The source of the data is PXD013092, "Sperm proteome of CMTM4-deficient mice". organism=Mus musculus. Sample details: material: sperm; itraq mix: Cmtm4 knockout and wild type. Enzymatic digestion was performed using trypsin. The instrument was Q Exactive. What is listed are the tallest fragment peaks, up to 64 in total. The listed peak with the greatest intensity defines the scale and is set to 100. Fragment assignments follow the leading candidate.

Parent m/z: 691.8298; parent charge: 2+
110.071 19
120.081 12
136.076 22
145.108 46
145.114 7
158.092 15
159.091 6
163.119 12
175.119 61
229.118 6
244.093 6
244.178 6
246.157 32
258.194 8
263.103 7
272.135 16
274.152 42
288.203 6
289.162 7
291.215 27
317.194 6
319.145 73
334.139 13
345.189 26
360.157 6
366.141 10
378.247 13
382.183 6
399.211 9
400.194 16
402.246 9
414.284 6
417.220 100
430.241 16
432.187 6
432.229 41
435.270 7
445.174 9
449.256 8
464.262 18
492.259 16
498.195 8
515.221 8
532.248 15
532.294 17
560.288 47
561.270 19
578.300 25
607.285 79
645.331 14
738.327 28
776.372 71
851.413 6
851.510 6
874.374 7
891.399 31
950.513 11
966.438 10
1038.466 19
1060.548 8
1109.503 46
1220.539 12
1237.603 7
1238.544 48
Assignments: y3 417.220, b4 607.285, y6 776.372, y1 175.119, intact tag 145.108, y9 1109.503, b1 274.152, a1 246.157, y7 891.399, b5 738.327, b2 345.189, y8 1038.466, a3 464.262, y2-NH3 272.135, y3-NH3 400.194, b3 492.259, y1-NH3 158.092, y4 532.248, y5 645.331, internal AFN(deam) 334.139, immonium F 120.081, b7 966.438, y3-H2O 399.211, y4-NH3 515.221, y2 289.162, internal FN(deam) 263.103, y7-NH3 874.374, internal ID 229.118, a2 317.194, b6 851.413, internal N(deam)MI 360.157, internal DQ 244.093
Top hit: (itraq4)-EAFN(deam)MIDQNR
Certainty: 0.99
Mods: an iTRAQ 4-plex tag on the N-terminus and deamidation on N4
Formula: C55[13C]3H91N16[15N]O20S
Calculated mass: 1381.6418 Da
Explained intensity: 60%
Bond coverage: 9 of 9
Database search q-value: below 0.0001
Residues whose order the peaks leave open: none